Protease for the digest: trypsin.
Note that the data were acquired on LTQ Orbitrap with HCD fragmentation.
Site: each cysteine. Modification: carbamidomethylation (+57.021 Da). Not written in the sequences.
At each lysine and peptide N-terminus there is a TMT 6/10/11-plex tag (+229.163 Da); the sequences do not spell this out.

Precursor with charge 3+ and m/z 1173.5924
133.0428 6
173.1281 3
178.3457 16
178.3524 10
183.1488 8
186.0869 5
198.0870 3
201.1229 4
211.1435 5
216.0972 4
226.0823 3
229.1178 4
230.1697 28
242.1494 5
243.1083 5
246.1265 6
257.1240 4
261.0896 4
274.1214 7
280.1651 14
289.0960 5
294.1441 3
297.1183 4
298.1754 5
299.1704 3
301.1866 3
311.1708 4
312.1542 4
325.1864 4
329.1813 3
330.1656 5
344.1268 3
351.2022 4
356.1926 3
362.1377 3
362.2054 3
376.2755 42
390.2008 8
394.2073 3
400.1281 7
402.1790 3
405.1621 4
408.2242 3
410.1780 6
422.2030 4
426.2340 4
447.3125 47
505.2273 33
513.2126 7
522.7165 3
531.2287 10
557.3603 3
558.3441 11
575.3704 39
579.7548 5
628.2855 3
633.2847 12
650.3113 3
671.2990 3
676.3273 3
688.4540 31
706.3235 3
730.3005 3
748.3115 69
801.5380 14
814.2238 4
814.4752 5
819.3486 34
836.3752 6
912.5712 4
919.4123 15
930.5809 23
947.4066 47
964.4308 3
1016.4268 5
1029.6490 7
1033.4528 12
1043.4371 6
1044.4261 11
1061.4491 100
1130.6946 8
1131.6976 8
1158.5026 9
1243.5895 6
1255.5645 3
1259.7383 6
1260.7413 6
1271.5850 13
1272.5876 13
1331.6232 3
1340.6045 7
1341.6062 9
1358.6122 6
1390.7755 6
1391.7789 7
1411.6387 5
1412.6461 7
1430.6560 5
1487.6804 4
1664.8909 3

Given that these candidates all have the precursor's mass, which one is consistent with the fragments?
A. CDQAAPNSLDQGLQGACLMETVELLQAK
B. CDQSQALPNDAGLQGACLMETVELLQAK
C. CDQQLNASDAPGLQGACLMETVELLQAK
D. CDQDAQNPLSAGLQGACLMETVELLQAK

Answer: D

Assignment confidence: high
Fragment annotation: y1 at 376.2755 | y2 at 447.3125 | y3 at 575.3704 | y4 at 688.4540 | y5 at 801.5380 | y6 at 930.5809 | y7 at 1029.6490 | y8 at 1130.6946 | y9 at 1259.7383 | y10 at 1390.7755 | b1 at 390.2008 | b2 at 505.2273 | b3 at 633.2847 | b4 at 748.3115 | b5 at 819.3486 | b6 at 947.4066 | b7 at 1061.4491 | b8 at 1158.5026 | b9 at 1271.5850 | b10 at 1358.6122 | y3-18 at 557.3603 | y3-17 at 558.3441 | y6-18 at 912.5712 | b4-18 at 730.3005 | b7-18 at 1043.4371 | b7-17 at 1044.4261 | b10-18 at 1340.6045 | b11-18 at 1411.6387 | a1 at 362.2054 | a6 at 919.4123 | a7 at 1033.4528 | a9 at 1243.5895 | internal LS-28 at 173.1281 | internal PL-28 at 183.1488 | internal QG at 186.0869 | internal SAG-18 at 198.0870 | internal LS at 201.1229 | internal PL at 211.1435 | internal SAG at 216.0972 | internal VE at 229.1178 | internal LQ at 242.1494 | internal QN at 243.1083 | internal CL-28 at 246.1265 | internal QGA at 257.1240 | internal ME at 261.0896 | internal CL at 274.1214 | internal PLS-18 at 280.1651 | internal GAC at 289.0960 | internal PLS at 298.1754 | internal GLQ at 299.1704 | internal ETV-18 at 312.1542 | internal NPL at 325.1864 | internal LSAG at 329.1813 | internal ETV at 330.1656 | internal MET-18 at 344.1268 | internal GLQG at 356.1926 | internal MET at 362.1377 | internal GACL at 402.1790 | internal CLM at 405.1621 | internal PLSAG at 426.2340 | imm C(cam) at 133.0428 | cleaved tag at 230.1697 | y8 isotope at 1131.6976 | y9 isotope at 1260.7413 | b9 isotope at 1272.5876 | b10-18 isotope at 1341.6062 | y10 isotope at 1391.7789 | b11-18 isotope at 1412.6461